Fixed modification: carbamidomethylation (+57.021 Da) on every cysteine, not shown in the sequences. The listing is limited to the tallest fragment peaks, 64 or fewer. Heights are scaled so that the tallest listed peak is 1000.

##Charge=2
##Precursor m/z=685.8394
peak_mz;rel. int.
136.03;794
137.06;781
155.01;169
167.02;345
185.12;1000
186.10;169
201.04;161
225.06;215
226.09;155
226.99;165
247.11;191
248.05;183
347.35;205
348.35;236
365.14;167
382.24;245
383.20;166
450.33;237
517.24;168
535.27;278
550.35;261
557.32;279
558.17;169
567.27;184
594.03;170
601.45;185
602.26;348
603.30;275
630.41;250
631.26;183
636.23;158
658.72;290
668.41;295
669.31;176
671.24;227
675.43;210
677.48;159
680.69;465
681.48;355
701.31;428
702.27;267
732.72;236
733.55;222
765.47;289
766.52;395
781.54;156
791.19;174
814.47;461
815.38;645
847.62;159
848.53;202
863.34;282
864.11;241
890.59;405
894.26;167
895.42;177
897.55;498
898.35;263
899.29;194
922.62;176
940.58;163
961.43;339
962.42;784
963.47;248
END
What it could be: no peptide assigned

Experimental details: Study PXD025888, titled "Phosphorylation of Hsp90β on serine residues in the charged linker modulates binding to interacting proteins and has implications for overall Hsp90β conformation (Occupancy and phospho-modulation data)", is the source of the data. This one is from Homo sapiens. Recorded on Orbitrap Fusion. MS2 resolution: low (0.5 m/z tolerance).